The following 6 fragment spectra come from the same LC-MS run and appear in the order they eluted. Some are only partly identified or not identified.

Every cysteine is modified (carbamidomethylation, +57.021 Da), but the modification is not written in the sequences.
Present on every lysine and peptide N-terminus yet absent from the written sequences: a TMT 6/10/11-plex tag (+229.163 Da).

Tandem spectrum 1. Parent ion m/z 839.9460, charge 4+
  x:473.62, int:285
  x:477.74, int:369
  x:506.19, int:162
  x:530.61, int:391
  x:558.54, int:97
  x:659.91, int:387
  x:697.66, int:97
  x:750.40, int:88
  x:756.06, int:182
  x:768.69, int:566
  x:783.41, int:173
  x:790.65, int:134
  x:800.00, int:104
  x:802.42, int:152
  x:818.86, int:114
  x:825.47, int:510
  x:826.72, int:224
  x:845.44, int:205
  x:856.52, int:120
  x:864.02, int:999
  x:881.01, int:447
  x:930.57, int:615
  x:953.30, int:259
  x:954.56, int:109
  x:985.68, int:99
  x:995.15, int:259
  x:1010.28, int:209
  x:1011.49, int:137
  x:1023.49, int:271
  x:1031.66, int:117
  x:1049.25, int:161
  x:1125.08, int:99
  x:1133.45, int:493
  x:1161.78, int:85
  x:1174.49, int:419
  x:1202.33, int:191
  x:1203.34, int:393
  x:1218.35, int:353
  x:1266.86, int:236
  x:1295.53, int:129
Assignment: no reliable match

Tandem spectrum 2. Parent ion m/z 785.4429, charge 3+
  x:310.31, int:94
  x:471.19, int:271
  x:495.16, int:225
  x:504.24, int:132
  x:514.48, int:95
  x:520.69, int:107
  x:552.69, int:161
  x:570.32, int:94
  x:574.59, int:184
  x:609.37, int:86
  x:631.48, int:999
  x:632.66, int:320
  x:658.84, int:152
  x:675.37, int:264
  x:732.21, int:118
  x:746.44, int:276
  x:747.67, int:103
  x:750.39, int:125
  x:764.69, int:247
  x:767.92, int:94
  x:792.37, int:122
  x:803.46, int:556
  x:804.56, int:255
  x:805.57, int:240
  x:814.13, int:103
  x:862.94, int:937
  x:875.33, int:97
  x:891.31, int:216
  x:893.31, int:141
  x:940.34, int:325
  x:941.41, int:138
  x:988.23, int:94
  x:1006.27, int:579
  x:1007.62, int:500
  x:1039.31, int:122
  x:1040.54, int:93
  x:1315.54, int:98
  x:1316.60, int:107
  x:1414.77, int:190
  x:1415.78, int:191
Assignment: NVAYDTLPIVVHGN[Deamidated]GPTK - high
Monoisotopic mass: 2353.3047 Da
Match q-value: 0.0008
Species: Homo sapiens
Identified fragments: {"b3": 514.48, "y9^2": 570.32, "y4": 631.48, "y4 iso1": 632.66, "b10^2": 658.84, "y11^2": 675.37, "y5": 746.44, "b12-17^2 or b12-18^2": 767.92, "b5": 792.37, "y6": 803.46, "y6 iso1": 804.56, "b14^2": 862.94, "b6-18": 875.33, "b15^2": 891.31, "b6": 893.31, "y7": 940.34, "y7 iso1": 941.41, "y17^2": 1006.27, "y8": 1039.31, "b10": 1315.54, "b11": 1414.77, "b11 iso1": 1415.78}

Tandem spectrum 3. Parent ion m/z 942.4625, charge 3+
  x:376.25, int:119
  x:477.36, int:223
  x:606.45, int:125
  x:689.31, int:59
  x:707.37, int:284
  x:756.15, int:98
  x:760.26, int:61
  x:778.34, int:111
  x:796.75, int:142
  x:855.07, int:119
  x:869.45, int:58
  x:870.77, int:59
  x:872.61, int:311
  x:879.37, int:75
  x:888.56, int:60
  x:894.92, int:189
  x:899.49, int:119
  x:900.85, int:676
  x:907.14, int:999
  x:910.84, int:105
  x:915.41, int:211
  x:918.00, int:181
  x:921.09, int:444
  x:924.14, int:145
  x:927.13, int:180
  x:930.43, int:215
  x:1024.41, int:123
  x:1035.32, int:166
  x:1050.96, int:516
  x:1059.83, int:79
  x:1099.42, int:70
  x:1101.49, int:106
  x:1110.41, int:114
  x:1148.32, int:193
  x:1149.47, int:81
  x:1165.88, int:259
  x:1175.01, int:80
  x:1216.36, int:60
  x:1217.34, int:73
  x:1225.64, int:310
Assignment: none found

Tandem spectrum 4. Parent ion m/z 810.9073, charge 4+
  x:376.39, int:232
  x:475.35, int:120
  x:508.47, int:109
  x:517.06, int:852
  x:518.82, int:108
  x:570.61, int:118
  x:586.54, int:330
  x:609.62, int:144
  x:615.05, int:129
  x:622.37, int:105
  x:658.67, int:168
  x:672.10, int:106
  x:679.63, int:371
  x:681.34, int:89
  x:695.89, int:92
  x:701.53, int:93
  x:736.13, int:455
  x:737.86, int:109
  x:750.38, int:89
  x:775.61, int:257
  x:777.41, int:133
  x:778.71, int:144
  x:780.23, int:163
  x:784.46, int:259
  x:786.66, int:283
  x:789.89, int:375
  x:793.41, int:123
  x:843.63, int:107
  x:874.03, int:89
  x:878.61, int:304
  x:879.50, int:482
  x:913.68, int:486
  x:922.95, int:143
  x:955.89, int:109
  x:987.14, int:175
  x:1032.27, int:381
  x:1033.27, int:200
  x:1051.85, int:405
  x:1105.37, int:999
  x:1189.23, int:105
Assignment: not identified

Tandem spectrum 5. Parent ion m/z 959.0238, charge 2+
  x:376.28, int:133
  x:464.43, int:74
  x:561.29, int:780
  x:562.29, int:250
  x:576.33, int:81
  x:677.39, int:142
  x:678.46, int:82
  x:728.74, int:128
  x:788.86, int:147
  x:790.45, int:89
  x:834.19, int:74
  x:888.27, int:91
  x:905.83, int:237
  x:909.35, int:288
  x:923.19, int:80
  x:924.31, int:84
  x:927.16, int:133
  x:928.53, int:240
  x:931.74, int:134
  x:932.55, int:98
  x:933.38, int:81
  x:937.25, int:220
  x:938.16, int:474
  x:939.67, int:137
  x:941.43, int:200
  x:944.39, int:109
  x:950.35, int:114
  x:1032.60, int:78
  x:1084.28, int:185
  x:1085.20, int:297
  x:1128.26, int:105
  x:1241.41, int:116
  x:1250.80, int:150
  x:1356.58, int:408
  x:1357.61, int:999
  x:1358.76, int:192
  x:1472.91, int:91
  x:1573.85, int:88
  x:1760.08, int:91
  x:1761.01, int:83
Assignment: DTN[Deamidated]GSQFFITTVK - high
Monoisotopic mass: 1916.0297 Da
Species: Homo sapiens
Identified fragments: {"y1": 376.28, "b3": 561.29, "b3 iso1": 562.29, "y3": 576.33, "y4": 677.39, "y4 iso1": 678.46, "y5": 790.45, "y6": 937.25, "y10": 1356.58}

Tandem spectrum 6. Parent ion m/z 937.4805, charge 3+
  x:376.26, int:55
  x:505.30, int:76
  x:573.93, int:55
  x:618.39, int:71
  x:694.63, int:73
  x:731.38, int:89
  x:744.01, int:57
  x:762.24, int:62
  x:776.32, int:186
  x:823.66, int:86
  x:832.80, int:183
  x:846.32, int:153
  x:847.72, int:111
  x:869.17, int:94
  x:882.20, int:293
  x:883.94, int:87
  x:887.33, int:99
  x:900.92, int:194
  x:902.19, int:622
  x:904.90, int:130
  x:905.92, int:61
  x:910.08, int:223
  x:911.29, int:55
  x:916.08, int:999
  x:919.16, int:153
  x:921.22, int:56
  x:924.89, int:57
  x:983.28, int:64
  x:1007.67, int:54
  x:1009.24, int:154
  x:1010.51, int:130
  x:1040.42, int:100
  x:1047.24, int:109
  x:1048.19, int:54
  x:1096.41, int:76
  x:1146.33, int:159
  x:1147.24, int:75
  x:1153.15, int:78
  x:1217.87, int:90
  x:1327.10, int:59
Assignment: VAM[Oxidation]SHFEPNEYIHYDLLEK via the M+1 peak - fairly high
Monoisotopic mass: 2808.4198 Da
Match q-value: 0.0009
Species: Homo sapiens
Identified fragments: {"y1": 376.26, "y7^2": 573.93, "y3": 618.39, "b10^2": 694.63, "y4": 731.38, "y10^2": 776.32, "b12-17^2 or b12-18^2": 823.66, "y5": 846.32, "y12^2": 882.20, "b13^2": 900.92, "y6": 1009.24, "b15^2": 1040.42, "b7": 1047.24, "b7 iso1": 1048.19, "b16^2": 1096.41, "y7": 1146.33, "y7 iso1": 1147.24, "b17^2": 1153.15, "b18^2": 1217.87}

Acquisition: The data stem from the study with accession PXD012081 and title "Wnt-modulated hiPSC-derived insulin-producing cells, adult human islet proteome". The sample was sourced from Homo sapiens. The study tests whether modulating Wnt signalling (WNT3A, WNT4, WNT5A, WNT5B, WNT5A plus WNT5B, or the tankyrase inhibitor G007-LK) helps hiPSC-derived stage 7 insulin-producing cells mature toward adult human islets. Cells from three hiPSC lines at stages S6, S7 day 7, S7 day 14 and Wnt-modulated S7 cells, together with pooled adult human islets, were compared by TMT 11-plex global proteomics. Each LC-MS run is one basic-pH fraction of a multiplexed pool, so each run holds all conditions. Recorded for this sample: run type: fraction series; material: hiPSC-derived pancreatic endocrine cells and adult pancreatic islets (mixed in TMT pool); extract: basic pH reversed-phase peptide fraction. Cleaved with trypsin. The instrument was Orbitrap Fusion, and the fragmentation method was CID. Fragment tolerance: 0.5 m/z.